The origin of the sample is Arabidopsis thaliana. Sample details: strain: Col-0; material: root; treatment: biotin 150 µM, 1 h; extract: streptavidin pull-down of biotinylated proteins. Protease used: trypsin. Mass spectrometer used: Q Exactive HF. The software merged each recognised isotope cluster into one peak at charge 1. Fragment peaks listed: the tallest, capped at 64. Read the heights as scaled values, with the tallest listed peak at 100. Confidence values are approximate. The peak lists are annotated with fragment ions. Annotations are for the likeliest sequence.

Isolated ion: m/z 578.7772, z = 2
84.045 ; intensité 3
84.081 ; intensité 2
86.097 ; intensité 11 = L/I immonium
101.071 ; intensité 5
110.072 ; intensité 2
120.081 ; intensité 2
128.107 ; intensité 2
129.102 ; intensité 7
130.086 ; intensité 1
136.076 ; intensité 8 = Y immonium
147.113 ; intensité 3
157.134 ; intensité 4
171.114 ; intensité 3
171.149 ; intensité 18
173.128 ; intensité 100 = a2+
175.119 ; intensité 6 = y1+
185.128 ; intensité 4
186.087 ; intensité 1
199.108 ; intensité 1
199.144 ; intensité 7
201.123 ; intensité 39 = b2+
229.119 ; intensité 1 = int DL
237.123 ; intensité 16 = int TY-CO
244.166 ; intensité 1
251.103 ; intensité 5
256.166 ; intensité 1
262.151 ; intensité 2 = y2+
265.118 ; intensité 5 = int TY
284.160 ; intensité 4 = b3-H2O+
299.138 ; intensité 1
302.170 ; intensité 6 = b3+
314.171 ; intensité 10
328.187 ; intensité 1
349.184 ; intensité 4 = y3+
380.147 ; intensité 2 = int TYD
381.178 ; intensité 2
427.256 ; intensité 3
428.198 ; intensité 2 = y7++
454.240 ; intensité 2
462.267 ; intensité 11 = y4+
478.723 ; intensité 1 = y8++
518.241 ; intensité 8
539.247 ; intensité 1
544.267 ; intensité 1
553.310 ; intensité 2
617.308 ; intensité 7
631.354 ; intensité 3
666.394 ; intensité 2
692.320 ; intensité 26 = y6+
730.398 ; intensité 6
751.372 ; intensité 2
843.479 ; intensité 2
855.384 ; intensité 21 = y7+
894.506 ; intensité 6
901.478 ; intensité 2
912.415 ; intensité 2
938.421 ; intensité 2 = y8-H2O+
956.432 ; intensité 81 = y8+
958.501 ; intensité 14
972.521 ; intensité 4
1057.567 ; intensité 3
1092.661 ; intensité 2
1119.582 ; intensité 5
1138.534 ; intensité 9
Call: TVTYDDLSSR, near certain
Molecular formula: C48H77N13O20 | Calculated monoisotopic mass: 1155.5408 Da | Precursor error: -0.8 ppm | Explained intensity: 67% | Bonds covered: 7 of 9 | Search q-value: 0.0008 | Neutral mass: 1155.540 Da | Residues the ladder does not order: T1-V2